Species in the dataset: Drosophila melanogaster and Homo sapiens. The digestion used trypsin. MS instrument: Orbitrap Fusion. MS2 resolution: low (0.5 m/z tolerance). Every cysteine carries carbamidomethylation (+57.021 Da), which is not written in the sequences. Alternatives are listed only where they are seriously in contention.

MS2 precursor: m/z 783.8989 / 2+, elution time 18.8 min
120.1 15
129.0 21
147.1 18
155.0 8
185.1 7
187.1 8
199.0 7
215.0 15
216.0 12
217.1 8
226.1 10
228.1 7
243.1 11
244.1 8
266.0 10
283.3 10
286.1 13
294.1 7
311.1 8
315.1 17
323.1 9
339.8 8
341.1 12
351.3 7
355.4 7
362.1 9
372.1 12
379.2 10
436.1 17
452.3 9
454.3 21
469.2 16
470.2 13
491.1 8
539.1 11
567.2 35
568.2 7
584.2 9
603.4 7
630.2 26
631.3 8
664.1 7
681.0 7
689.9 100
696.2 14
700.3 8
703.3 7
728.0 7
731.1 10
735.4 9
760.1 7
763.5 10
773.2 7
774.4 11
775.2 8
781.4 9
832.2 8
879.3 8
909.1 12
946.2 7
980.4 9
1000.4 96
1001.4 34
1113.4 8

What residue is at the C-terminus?
Lysine, i.e. K.

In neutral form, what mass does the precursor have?
A neutral mass of 1565.783 Da follows from (m/z − 1.00728) × 2.

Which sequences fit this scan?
{"MGPPALPATTPSQGNK": "99%"}

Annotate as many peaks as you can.
689.9: y14++
1000.4: y10
567.2: b6
1001.4: y10 iso1
630.2: y6
129.0: y1-H2O
454.3: b5
147.1: y1
436.1: b5-H2O
286.1: b3
539.1: a6
243.1: y2-H2O
731.1: y7
452.3: y9++
735.4: b8
1113.4: y11
832.2: y8
631.3: y6 iso1
568.2: b6 iso1
664.1: b7

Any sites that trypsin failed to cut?
No missed sites.

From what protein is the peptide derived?
Polycomb group protein Psc (Psc, P35820, Drosophila melanogaster), residues 921 to 936.

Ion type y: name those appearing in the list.
y1, y6, y7, y8, y9, y10, y11 and y14.

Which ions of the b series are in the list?
b3, b5, b6, b7 and b8.